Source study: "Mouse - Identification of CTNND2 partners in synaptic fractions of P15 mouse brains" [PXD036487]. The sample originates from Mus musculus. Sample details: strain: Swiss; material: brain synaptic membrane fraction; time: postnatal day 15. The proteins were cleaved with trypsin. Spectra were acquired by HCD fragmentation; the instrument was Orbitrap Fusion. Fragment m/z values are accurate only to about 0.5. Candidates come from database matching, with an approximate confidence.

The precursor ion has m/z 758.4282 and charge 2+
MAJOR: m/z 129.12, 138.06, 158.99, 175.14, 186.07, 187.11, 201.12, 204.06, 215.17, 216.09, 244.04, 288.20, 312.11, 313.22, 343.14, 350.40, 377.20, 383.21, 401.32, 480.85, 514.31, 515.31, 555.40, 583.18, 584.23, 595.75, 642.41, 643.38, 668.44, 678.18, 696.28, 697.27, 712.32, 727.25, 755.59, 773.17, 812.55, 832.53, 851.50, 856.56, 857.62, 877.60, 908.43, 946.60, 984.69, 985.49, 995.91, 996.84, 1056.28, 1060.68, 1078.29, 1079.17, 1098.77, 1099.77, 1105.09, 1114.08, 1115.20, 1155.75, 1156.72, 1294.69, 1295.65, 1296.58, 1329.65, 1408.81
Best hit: VSSSGNQTLQILLR
Certainty: 99%
Molecular formula: C64H114N20O22; Theoretical neutral mass: 1514.8417 Da; Precursor mass error: +0.1 ppm; Intensity explained: 29%
Matched peaks: y7 at 856.56 | y5 at 642.41 | y6 at 755.59 | y8 at 984.69 | y7 iso1 at 857.62 | y4 at 514.31 | y1 at 175.14 | y3 at 401.32 | y10 at 1155.75 | b2 at 187.11 | a2 at 158.99 | y2 at 288.20 | y10 iso1 at 1156.72 | y9 at 1098.77 | y12 at 1329.65 | y5 iso1 at 643.38 | y9 iso1 at 1099.77 | b4-H2O at 343.14 | y3-H2O at 383.21